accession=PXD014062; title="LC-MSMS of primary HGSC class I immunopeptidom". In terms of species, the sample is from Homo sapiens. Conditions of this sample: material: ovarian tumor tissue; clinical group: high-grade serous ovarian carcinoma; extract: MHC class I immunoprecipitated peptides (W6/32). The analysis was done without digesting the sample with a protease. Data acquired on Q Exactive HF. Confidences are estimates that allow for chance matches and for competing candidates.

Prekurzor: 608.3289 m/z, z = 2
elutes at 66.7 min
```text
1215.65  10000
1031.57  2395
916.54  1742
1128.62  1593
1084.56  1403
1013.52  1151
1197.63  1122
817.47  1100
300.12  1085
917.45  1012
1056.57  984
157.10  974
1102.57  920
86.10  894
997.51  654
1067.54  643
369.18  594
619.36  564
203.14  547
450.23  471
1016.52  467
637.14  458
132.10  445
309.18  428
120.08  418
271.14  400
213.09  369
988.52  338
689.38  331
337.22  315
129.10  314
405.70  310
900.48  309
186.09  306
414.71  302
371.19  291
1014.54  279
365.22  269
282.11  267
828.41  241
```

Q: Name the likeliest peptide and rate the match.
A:
* SPDVKRCLNAL (confidence 0.99)

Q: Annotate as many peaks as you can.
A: Imm-L/I (86.10), y1 (132.10), a2 (157.10), internal-NA (186.09), y2 (203.14), internal-PD (213.09), b3-H2O (282.11), b3 (300.12), y6 (689.38), y7 (817.47), y8 (916.54), b9 (1013.52), y9-NH3 (1014.54), y9 (1031.57), a10 (1056.57), b10 (1084.56), y10 (1128.62), p (1215.65)

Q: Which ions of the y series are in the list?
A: y1, y2, y6, y7, y8, y9 and y10.

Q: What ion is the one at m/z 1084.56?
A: m/z 1084.56 is b10: the first 10 residues (SPDVKRCLNA), charge 1+.

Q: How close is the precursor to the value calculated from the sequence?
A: With a calculated m/z of 608.3293, the error comes to -0.7 ppm.